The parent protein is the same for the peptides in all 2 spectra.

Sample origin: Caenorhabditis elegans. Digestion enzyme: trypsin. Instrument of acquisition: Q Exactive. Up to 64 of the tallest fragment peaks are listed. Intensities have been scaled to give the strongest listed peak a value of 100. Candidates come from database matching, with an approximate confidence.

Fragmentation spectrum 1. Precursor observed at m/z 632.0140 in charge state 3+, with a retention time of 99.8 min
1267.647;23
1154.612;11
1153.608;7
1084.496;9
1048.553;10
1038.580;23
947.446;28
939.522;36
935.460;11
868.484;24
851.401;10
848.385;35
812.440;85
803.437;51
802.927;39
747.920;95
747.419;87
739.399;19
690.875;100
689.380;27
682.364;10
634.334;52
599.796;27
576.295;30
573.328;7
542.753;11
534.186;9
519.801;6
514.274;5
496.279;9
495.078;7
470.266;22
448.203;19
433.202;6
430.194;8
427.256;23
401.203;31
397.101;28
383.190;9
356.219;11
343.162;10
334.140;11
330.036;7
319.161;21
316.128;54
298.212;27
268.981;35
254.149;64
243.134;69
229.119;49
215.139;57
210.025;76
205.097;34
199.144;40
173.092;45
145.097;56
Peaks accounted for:
* 319.161 = y3 +GDK
* 448.203 = y4 +E
* 576.295 = y5 +K
* 689.380 = y6 +I
* 939.522 = y8 +HL
* 470.266 = y8^2
* 1038.580 = y9 +V
* 519.801 = y9^2
* 1153.608 = y10 +D
* 1267.647 = y11 +N
* 634.334 = y11^2
* 690.875 = y12^2 +L
* 747.419 = y13^2 +I
* 868.484 = y15^2 +IE
* 401.203 = b4
* 430.194 = y4-H2O
* 682.364 = y12-NH3^2
* 802.927 = y14-H2O^2
* 803.437 = y14-NH3^2
* 254.149 = b3-H2O
* 383.190 = b4-H2O
* 496.279 = b5-H2O
* 215.139 = TI internal
* 243.134 = IE internal
* 343.162 = LND internal
* 356.219 = IEI internal
* 747.920 = y13^2 iso1
Candidate sequences:
#1 GTIEILNDVHLIKEGDK: 99%

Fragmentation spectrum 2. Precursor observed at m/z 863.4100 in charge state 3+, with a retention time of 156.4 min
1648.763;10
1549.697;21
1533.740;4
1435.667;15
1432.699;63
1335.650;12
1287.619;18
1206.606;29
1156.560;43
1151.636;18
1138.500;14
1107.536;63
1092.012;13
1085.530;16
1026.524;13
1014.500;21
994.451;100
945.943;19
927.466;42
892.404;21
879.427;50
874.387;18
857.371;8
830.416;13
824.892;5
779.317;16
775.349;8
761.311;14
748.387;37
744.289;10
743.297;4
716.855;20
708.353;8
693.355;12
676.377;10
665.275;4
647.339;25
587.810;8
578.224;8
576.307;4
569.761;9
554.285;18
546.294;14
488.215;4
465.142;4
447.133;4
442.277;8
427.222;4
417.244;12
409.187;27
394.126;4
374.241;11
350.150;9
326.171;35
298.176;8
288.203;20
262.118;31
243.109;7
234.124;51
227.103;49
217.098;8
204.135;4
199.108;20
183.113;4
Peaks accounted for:
* 288.203 = y2 +LR
* 417.244 = y3 +E
* 546.294 = y4 +E
* 647.339 = y5 +T
* 748.387 = y6 +T
* 879.427 = y7 +M
* 994.451 = y8 +D
* 1107.536 = y9 +L
* 1206.606 = y10 +V
* 1335.650 = y11 +E
* 1432.699 = y12 +P
* 716.855 = y12^2
* 1533.740 = y13 +T
* 779.317 = b7
* 892.404 = b8 +L
* 488.215 = b4-H2O
* 761.311 = b7-H2O
* 874.387 = b8-H2O
* 1138.500 = b10-H2O
* 199.108 = TP internal
* 227.103 = PE internal
* 326.171 = PEV internal
* 394.126 = YDD internal
* 427.222 = TPEV internal
* 554.285 = PEVLD internal
Candidate sequences:
#1 QVYDDGTLYTPEVLDMTTEELR: 99%

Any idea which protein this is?
Large ribosomal subunit protein uL10 (rplp-0, Q93572).

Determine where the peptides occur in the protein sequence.
GTIEILNDVHLIKEGDK (150-166), QVYDDGTLYTPEVLDMTTEELR (191-212).

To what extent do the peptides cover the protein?
39 of 312 amino acid residues (12%).